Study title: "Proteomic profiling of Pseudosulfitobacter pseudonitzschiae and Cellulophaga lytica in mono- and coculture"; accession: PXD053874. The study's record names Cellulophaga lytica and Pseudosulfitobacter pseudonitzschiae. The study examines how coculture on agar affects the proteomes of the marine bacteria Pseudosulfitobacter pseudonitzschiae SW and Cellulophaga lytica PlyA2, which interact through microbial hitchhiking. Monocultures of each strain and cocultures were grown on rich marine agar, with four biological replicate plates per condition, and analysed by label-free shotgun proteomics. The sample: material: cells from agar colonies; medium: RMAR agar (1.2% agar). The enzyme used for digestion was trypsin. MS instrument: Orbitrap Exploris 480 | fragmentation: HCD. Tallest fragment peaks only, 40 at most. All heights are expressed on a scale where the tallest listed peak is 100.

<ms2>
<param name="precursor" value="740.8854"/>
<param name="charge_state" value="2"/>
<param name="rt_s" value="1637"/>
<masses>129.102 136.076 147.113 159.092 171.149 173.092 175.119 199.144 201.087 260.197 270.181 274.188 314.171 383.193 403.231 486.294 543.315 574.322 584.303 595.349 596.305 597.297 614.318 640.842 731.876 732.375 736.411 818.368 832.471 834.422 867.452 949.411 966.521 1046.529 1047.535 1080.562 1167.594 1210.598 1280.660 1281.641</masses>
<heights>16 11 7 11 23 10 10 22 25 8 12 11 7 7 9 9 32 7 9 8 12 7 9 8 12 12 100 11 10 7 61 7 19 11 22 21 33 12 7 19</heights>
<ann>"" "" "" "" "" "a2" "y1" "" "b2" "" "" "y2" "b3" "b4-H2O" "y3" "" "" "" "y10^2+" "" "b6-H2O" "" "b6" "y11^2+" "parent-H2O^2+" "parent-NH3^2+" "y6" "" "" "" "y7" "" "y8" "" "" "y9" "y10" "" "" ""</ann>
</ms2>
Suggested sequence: EALSNVMPHVEVR (secure)
Elemental formula: C63H105N19O20S; Calculated monoisotopic mass: 1479.7504 Da; Precursor error: +3.9 ppm; Cleavages seen: 9 of 12; Organism: Cellulophaga lytica